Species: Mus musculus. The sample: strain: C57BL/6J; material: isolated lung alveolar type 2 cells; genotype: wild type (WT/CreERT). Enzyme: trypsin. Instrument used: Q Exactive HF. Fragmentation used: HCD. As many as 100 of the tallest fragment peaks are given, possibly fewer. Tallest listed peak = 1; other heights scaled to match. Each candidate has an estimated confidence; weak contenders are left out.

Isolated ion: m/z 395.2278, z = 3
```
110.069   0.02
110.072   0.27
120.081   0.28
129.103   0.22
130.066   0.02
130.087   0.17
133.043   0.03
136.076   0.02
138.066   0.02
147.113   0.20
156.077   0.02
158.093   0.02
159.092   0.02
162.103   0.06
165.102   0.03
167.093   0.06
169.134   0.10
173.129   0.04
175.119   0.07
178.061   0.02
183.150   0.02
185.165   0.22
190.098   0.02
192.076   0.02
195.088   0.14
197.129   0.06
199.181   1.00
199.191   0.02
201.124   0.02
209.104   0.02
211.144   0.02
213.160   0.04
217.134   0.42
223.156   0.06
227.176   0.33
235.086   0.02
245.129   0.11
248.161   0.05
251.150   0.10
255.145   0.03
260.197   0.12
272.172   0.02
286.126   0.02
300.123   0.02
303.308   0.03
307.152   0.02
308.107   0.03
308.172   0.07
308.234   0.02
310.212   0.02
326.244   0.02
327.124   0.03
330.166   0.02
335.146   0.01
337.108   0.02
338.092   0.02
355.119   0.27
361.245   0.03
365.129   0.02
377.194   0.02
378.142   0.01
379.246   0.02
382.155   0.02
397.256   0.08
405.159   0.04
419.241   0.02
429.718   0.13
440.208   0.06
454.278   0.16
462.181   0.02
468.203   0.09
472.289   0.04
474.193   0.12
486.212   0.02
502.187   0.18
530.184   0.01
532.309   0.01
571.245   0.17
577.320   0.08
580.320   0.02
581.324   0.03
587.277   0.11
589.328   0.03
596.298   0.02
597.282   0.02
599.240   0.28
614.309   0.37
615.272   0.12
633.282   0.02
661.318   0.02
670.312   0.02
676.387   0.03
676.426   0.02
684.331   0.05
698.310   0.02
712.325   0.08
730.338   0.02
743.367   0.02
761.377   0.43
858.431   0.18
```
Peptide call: LIVPFC[+57.0215]GHIK
Probability correct: 99%
Matched intensity: 77%
Source protein: Galectin-related protein (Lgalsl, Q8VED9)
Residues: 36-45
Residues the ladder does not order: none
Peak annotations: {"imm. H": 110.072, "imm. F": 120.081, "y1-H2O": 129.103, "y1-NH3": 130.087, "imm. C(cam)": 133.043, "y1": 147.113, "internal-GH-CO": 167.093, "internal-VP-CO": 169.134, "internal-IV-CO": 185.165, "internal-GH": 195.088, "internal-VP": 197.129, "a2": 199.181, "internal-IV": 213.160, "internal-PF-CO": 217.134, "internal-HI-CO": 223.156, "b2": 227.176, "internal-PF": 245.129, "internal-HI": 251.150, "y2": 260.197, "internal-FC[+57.0215]": 308.107, "internal-GHI": 308.172, "b3-H2O": 308.234, "internal-IVP": 310.212, "b3": 326.244, "internal-C[+57.0215]GH": 355.119, "internal-FC[+57.0215]G": 365.129, "y3-H2O": 379.246, "y3": 397.256, "internal-PFC[+57.0215]": 405.159, "y7(2+)": 429.718, "y4": 454.278, "internal-PFC[+57.0215]G": 462.181, "internal-C[+57.0215]GHI": 468.203, "internal-FC[+57.0215]GH": 502.187, "y5-NH3": 597.282, "internal-PFC[+57.0215]GH": 599.240, "y5": 614.309, "internal-PFC[+57.0215]GHI": 712.325, "y6": 761.377, "y7": 858.431}